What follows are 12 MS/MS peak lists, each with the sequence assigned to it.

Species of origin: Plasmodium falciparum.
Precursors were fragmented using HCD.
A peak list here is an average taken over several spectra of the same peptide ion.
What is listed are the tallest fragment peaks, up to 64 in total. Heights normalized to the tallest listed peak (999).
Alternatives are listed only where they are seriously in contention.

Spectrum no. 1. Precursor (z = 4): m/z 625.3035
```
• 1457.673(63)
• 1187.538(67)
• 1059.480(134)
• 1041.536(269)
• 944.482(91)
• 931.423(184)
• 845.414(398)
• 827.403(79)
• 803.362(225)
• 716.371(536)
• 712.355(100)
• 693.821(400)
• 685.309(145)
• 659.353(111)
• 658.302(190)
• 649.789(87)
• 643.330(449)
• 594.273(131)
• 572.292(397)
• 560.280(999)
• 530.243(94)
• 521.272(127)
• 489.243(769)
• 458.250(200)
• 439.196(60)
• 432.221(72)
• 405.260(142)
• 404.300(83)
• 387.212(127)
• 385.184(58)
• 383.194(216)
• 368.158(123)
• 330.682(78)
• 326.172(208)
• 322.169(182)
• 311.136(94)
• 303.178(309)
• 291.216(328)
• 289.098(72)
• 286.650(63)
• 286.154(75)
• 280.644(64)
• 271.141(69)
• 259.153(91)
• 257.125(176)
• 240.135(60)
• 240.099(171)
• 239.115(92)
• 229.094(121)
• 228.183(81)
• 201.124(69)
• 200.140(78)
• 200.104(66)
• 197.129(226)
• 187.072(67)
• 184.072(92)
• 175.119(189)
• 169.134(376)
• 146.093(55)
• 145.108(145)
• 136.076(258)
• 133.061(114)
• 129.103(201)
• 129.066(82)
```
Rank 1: [iTRAQ4plex]-NQANAC[Carbamidomethyl]QQQQAAPVEGVAGEQR 0.99
Peak annotations: 175.119: y1; 303.178: y2; 432.221: y3; 489.243: y4; 560.280: y5; 280.644: y5++; 659.353: y6; 716.371: y7; 845.414: y8; 944.482: y9; 1041.536: y10; 521.272: y10++; 259.153: b1; 387.212: b2; 458.250: b3; 572.292: b4; 643.330: b5; 803.362: b6; 931.423: b7; 1059.480: b8; 1187.538: b9; 1457.673: b12; 286.154: y2-NH3; 827.403: y8-H2O; 129.066: int. AG; 169.134: int. PV-CO; 187.072: int. EG; 197.129: int. PV; 200.104: int. QA; 240.135: int. AAP; 257.125: int. QQ; 271.141: int. QAA; 289.098: int. C[Carbamidomethyl]Q; 326.172: int. PVE; 383.194: int. PVEG; 385.184: int. QQQ; 145.108: intact tag

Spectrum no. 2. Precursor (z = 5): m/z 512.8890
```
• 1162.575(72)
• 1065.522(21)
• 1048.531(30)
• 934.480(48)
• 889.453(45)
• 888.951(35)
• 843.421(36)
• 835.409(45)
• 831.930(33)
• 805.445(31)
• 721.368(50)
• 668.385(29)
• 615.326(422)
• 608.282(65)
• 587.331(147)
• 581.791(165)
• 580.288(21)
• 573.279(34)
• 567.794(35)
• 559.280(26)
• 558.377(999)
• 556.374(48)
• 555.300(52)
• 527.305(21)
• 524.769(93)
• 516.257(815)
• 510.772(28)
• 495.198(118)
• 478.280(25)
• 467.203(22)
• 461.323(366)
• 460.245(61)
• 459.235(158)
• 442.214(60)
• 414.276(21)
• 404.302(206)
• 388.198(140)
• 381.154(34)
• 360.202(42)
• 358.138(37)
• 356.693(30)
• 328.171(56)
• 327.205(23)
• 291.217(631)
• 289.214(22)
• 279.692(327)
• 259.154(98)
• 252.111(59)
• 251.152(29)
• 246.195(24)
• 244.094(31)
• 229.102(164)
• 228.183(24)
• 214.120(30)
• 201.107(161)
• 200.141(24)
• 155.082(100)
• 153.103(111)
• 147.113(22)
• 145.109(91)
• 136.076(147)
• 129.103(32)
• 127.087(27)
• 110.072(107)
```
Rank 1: [iTRAQ4plex]-NEAGVPMVNLLHNENIIPGIK[iTRAQ4plex] 0.99
Peak annotations: 291.217: y1; 404.302: y2; 461.323: y3; 558.377: y4; 279.692: y4++; 259.154: b1; 388.198: b2; 459.235: b3; 516.257: b4; 615.326: b5; 843.421: b7; 831.930: b14++; 888.951: b15++; 360.202: a2; 587.331: a5; 127.087: int. PG-CO; 155.082: int. PG; 201.107: int. PM-CO; 214.120: int. VN; 229.102: int. PM; 244.094: int. NE; 251.152: int. LH; 252.111: int. HN; 327.205: int. VNL; 328.171: int. VPM; 358.138: int. NEN; 381.154: int. HNE; 442.214: int. PMVN; 478.280: int. NLLH; 495.198: int. HNEN; 555.300: int. PMVNL; 668.385: int. PMVNLL; 110.072: H immonium; 145.109: intact tag; 460.245: b3 isotope; 889.453: b15++ isotope

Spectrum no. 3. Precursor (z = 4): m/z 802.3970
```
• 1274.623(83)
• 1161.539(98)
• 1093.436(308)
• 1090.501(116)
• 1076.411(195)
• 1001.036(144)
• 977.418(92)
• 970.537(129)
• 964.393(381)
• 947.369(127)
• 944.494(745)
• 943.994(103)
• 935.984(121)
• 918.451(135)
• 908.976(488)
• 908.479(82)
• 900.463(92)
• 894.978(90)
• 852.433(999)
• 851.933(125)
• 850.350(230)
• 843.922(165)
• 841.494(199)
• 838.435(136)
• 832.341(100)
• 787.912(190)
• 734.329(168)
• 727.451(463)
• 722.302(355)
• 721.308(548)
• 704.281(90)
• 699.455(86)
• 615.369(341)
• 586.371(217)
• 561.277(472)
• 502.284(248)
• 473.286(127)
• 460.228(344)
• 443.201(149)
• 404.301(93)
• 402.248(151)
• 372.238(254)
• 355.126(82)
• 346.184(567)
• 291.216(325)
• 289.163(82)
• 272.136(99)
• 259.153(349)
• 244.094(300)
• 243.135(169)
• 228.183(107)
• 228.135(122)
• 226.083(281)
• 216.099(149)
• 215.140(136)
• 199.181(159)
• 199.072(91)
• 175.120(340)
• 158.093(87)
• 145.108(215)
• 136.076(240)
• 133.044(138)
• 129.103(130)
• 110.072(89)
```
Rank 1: [iTRAQ4plex]-NLELLNEGC[Carbamidomethyl]DK[iTRAQ4plex]EIALIENEC[Carbamidomethyl]TNGNR 0.99
Peak annotations: 175.120: y1; 289.163: y2; 346.184: y3; 460.228: y4; 561.277: y5; 721.308: y6; 850.350: y7; 964.393: y8; 1093.436: y9; 259.153: b1; 372.238: b2; 727.451: b5; 841.494: b6; 970.537: b7; 787.912: b11++; 852.433: b12++; 908.976: b13++; 944.494: b14++; 1001.036: b15++; 158.093: y1-NH3; 272.136: y2-NH3; 443.201: y4-NH3; 704.281: y6-NH3; 832.341: y7-H2O; 947.369: y8-NH3; 1076.411: y9-NH3; 843.922: b12-NH3++; 900.463: b13-NH3++; 935.984: b14-NH3++; 473.286: a3; 699.455: a5; 215.140: int. LE-CO; 216.099: int. TN; 226.083: int. NE-H2O; 228.135: int. LN; 243.135: int. LE; 244.094: int. NE; 402.248: int. K[iTRAQ4plex]E; 586.371: int. K[iTRAQ4plex]EIA; 133.044: C(cam) immonium; 145.108: intact tag; 722.302: y6 isotope

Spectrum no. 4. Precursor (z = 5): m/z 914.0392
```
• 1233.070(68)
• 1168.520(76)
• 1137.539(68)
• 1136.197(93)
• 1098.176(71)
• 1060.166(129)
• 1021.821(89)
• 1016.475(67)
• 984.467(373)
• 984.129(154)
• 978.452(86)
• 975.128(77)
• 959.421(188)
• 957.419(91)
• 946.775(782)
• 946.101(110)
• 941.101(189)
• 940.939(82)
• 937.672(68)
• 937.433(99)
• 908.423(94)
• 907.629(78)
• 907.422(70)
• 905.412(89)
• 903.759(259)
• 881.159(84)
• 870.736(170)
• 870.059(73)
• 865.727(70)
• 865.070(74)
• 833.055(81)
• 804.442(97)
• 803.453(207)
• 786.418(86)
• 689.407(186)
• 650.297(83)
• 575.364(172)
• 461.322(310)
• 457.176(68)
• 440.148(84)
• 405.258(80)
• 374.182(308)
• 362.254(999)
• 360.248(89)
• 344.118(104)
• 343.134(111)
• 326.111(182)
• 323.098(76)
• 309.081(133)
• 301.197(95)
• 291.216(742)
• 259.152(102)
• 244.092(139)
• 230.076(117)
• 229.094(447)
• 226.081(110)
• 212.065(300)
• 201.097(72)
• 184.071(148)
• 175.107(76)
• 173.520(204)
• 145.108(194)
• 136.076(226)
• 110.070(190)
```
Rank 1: [iTRAQ4plex]-NDIENNDMC[Carbamidomethyl]QSNNK[iTRAQ4plex]K[iTRAQ4plex]EENVEIINNNNNENNNVAK[iTRAQ4plex] 0.90
Peak annotations: 291.216: y1; 362.254: y2; 461.322: y3; 575.364: y4; 689.407: y5; 803.453: y6; 259.152: b1; 374.182: b2; 959.421: b7; 870.736: b18+++; 903.759: b19+++; 946.775: b20+++; 984.467: b21+++; 1060.166: b23+++; 1098.176: b24+++; 1136.197: b25+++; 786.418: y6-NH3; 201.097: int. NN-CO; 226.081: int. EN-H2O; 229.094: int. NN; 230.076: int. ND; 244.092: int. EN; 343.134: int. NNN; 344.118: int. NND; 457.176: int. NNNN; 145.108: intact tag

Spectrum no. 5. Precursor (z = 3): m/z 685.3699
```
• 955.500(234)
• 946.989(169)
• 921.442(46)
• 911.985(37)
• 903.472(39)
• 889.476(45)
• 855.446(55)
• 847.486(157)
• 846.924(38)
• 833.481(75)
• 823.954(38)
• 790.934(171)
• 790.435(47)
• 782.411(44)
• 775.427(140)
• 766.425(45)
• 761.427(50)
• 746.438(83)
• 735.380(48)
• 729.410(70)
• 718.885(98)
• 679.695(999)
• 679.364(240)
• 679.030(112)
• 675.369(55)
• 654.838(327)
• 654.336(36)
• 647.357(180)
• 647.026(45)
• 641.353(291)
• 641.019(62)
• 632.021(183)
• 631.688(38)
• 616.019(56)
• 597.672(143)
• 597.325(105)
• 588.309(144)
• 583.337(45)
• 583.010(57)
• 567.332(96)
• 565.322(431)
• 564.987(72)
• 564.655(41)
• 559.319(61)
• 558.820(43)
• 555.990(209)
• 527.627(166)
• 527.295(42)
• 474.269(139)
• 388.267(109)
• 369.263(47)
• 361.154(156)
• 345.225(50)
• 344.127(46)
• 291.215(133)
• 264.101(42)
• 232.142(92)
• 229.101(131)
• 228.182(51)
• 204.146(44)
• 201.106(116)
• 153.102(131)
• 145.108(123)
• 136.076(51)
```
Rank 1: [iTRAQ4plex]-SIENFGEK[iTRAQ4plex]DK[iTRAQ4plex]LPMN 0.99
Peak annotations: 264.101: y2; 361.154: y3; 746.438: y5; 567.332: y7++; 855.446: y12++; 911.985: y13++; 232.142: b1; 345.225: b2; 474.269: b3; 588.309: b4; 735.380: b5; 921.442: b7; 597.325: b8++; 654.838: b9++; 790.934: b10++; 847.486: b11++; 344.127: y3-NH3; 729.410: y5-NH3; 558.820: y7-NH3++; 846.924: y12-NH3++; 903.472: y13-NH3++; 204.146: a1; 679.364: precursor-H2O+++; 679.695: precursor-NH3+++; 201.106: int. PM-CO; 229.101: int. PM; 145.108: intact tag

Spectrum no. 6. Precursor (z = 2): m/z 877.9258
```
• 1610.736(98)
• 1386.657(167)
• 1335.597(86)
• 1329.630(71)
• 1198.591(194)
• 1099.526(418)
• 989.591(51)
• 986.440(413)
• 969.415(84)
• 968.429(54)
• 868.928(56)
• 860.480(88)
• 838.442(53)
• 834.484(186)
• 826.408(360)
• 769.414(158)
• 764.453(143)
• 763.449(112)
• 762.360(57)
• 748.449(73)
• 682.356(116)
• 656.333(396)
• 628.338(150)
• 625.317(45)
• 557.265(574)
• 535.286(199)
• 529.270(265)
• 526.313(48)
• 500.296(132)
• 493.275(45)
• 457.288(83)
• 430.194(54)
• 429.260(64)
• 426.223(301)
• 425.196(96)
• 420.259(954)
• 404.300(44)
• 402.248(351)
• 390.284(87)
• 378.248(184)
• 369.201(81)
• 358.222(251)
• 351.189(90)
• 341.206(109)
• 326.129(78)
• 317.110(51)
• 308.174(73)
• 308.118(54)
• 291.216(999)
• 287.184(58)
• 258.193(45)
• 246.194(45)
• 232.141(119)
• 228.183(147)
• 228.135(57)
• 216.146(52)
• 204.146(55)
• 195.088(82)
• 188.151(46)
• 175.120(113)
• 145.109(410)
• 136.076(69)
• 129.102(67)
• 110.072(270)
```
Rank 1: [iTRAQ4plex]-SHGMVLC[Carbamidomethyl]GSFDEK[iTRAQ4plex] 0.99
Peak annotations: 291.216: y1; 420.259: y2; 535.286: y3; 682.356: y4; 826.408: y6; 1099.526: y8; 1198.591: y9; 1329.630: y10; 1386.657: y11; 762.360: y12++; 232.141: b1; 369.201: b2; 426.223: b3; 557.265: b4; 656.333: b5; 769.414: b6; 1335.597: b11; 402.248: y2-H2O; 969.415: y7-NH3; 351.189: b2-H2O; 204.146: a1; 341.206: a2; 529.270: a4; 628.338: a5; 868.928: precursor-H2O++; 195.088: int. HG; 326.129: int. HGM; 425.196: int. HGMV; 110.072: H immonium; 145.109: intact tag

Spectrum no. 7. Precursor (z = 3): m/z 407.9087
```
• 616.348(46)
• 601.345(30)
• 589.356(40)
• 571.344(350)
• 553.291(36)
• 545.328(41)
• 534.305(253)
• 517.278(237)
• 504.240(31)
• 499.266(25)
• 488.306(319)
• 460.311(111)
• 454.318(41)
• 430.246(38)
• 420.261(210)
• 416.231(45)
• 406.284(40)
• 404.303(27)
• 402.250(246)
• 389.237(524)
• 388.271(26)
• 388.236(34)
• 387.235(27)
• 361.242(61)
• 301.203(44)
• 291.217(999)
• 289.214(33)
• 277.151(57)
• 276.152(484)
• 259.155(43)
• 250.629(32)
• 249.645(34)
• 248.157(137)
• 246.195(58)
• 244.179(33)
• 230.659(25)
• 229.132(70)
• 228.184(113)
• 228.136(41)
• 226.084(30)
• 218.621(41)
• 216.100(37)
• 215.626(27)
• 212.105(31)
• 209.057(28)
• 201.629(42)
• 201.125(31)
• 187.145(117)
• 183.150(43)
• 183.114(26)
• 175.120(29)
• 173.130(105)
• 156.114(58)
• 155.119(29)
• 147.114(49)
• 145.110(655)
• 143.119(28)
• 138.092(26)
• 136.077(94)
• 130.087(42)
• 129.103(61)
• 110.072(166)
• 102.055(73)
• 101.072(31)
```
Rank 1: [iTRAQ4plex]-MLVTVNEK[iTRAQ4plex] 0.99
Peak annotations: 291.217: y1; 420.261: y2; 534.305: y3; 276.152: b1; 389.237: b2; 488.306: b3; 589.356: b4; 402.250: y2-H2O; 201.629: y2-H2O++; 517.278: y3-NH3; 616.348: y4-NH3; 571.344: b4-H2O; 248.157: a1; 361.242: a2; 460.311: a3; 173.130: int. VT-CO; 183.114: int. VT-H2O; 201.125: int. VT; 102.055: E immonium; 145.110: intact tag; 277.151: b1 isotope

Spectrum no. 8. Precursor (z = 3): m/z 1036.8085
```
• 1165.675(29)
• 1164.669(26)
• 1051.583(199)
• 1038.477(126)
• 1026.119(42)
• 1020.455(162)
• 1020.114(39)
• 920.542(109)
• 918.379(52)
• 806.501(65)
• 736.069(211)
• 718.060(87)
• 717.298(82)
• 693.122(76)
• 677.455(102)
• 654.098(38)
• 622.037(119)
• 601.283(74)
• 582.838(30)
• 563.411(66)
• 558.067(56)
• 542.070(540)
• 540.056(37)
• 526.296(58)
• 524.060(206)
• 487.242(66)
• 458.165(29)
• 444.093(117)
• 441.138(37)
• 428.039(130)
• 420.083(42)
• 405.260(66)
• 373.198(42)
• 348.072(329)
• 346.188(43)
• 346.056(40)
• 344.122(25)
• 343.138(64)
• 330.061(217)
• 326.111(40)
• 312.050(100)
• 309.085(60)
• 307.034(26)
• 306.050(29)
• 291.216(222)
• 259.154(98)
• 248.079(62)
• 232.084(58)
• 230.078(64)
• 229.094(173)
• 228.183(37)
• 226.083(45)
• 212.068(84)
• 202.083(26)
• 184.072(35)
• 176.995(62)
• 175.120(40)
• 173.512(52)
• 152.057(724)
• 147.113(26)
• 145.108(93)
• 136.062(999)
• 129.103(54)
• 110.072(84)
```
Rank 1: [iTRAQ4plex]-NNNNDSNNNNDNNNNNIMNENK[iTRAQ4plex]K[iTRAQ4plex] 0.99
Peak annotations: 291.216: y1; 563.411: y2; 677.455: y3; 806.501: y4; 920.542: y5; 1051.583: y6; 526.296: y6++; 1164.669: y7; 582.838: y7++; 259.154: b1; 373.198: b2; 487.242: b3; 601.283: b4; 145.108: intact tag; 1165.675: y7 isotope

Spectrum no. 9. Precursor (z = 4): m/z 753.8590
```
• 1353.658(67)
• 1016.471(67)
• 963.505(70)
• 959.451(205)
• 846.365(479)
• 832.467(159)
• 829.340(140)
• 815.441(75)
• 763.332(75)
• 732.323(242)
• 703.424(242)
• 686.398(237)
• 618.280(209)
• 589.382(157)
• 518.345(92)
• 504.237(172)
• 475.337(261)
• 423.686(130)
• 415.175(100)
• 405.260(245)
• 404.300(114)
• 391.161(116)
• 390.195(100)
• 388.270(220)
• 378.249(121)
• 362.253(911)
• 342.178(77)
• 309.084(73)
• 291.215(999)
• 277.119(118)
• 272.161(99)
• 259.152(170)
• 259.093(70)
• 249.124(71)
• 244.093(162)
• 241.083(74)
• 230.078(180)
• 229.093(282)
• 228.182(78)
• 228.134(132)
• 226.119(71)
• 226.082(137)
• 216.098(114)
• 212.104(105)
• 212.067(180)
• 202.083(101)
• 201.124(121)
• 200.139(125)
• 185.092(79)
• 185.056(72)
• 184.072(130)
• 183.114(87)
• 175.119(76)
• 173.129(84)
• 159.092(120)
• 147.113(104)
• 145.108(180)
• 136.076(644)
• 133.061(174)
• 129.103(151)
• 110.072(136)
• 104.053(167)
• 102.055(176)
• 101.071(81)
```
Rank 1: [iTRAQ4plex]-NMNNNNIGNNNTTVFENMENNLAK[iTRAQ4plex] 0.99
Peak annotations: 291.215: y1; 362.253: y2; 475.337: y3; 589.382: y4; 703.424: y5; 832.467: y6; 963.505: y7; 1353.658: y10; 259.152: b1; 390.195: b2; 504.237: b3; 618.280: b4; 732.323: b5; 846.365: b6; 959.451: b7; 1016.471: b8; 686.398: y5-NH3; 815.441: y6-NH3; 829.340: b6-NH3; 173.129: int. TV-CO; 183.114: int. TV-H2O; 200.139: int. NI-CO; 201.124: int. TV; 216.098: int. NT; 226.082: int. EN-H2O; 228.134: int. NI; 229.093: int. NN; 244.093: int. EN; 249.124: int. FE-CO; 277.119: int. FE; 342.178: int. NNI; 391.161: int. FEN; 102.055: E immonium; 104.053: M immonium; 145.108: intact tag

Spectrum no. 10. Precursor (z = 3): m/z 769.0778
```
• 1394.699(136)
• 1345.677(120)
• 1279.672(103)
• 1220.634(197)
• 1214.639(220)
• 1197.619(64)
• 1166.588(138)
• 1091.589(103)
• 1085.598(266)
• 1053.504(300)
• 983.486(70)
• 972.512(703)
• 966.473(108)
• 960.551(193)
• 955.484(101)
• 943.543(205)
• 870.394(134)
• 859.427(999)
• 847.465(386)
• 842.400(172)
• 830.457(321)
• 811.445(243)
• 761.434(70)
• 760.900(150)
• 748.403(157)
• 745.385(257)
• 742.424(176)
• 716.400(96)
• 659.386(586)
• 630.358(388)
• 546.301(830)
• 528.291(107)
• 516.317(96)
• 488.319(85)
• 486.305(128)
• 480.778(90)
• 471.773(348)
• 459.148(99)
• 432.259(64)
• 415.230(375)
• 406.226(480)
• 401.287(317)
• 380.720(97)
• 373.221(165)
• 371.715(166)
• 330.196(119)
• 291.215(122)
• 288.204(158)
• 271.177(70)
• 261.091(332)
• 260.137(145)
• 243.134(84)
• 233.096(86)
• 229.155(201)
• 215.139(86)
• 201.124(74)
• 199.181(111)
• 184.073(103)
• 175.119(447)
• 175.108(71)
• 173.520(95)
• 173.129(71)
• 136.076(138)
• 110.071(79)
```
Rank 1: [iTRAQ4plex]-SLSNITSIMELINDNDILR 0.99
Peak annotations: 175.119: y1; 288.204: y2; 401.287: y3; 516.317: y4; 630.358: y5; 745.385: y6; 859.427: y7; 972.512: y8; 1085.598: y9; 1214.639: y10; 1345.677: y11; 432.259: b3; 546.301: b4; 659.386: b5; 847.465: b7; 960.551: b8; 1091.589: b9; 1220.634: b10; 271.177: y2-NH3; 842.400: y7-NH3; 955.484: y8-NH3; 1197.619: y10-NH3; 528.291: b4-H2O; 742.424: b6-H2O; 173.129: int. LS-CO; 201.124: int. LS; 215.139: int. IT; 233.096: int. ME-CO; 243.134: int. EL; 261.091: int. ME; 459.148: int. NDND

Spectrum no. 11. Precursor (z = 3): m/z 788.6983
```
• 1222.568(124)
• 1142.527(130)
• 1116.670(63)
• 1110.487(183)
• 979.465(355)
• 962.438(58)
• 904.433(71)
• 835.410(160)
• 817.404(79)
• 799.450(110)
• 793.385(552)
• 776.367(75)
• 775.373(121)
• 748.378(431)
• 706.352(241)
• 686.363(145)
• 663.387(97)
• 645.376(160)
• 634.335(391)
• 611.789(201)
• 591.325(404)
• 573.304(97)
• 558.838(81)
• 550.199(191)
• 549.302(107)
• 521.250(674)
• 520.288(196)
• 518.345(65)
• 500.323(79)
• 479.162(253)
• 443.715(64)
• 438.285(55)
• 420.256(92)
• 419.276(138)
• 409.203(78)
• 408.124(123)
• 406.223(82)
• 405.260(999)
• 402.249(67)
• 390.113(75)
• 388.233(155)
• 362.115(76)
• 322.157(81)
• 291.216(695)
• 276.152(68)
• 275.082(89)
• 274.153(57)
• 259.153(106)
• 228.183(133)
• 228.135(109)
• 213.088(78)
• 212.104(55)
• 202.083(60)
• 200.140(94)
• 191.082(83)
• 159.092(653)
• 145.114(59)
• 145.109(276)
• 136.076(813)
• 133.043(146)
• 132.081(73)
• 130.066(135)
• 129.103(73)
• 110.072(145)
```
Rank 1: [iTRAQ4plex]-NFDLNSC[Carbamidomethyl]NLYWSDADNK[iTRAQ4plex] 0.99
Peak annotations: 291.216: y1; 405.260: y2; 520.288: y3; 591.325: y4; 706.352: y5; 793.385: y6; 979.465: y7; 1142.527: y8; 259.153: b1; 406.223: b2; 521.250: b3; 634.335: b4; 748.378: b5; 835.410: b6; 1222.568: b9; 388.233: y2-NH3; 775.373: y6-H2O; 962.438: y7-NH3; 817.404: b6-H2O; 200.140: int. LN-CO; 202.083: int. NS; 228.135: int. LN; 275.082: int. C[Carbamidomethyl]N; 362.115: int. NSC[Carbamidomethyl]; 133.043: C(cam) immonium; 136.076: Y immonium; 159.092: W immonium; 145.109: intact tag; 776.367: y6-H2O isotope

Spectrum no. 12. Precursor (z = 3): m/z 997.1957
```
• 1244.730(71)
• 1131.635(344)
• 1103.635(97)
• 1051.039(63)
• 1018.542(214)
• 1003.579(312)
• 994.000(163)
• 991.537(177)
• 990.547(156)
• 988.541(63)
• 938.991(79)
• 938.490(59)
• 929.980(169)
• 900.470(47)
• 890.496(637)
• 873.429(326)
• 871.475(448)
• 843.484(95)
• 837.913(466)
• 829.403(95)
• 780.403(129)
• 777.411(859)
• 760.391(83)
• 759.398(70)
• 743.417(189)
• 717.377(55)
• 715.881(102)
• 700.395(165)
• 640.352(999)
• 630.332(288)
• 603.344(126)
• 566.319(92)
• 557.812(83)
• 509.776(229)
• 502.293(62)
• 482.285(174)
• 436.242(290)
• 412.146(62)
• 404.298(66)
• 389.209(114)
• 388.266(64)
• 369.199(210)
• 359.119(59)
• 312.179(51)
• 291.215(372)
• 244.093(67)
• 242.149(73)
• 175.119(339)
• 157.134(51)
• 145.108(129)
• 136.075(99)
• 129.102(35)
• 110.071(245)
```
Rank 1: [iTRAQ4plex]-RAEELQFIGQNEDALQILHSAIGHR 0.99
Peak annotations: 175.119: y1; 312.179: y2; 369.199: y3; 482.285: y4; 640.352: y6; 777.411: y7; 389.209: y7++; 890.496: y8; 1003.579: y9; 502.293: y9++; 1244.730: y11; 630.332: b4; 743.417: b5; 871.475: b6; 436.242: b6++; 1018.542: b7; 509.776: b7++; 1131.635: b8; 566.319: b8++; 715.881: b11++; 780.403: b12++; 837.913: b13++; 873.429: b14++; 929.980: b15++; 994.000: b16++; 759.398: y7-H2O; 760.391: y7-NH3; 829.403: b13-NH3++; 843.484: a6; 990.547: a7; 1103.635: a8; 242.149: int. LQ; 244.093: int. NE; 359.119: int. NED; 110.071: H immonium; 145.108: intact tag; 991.537: a7 isotope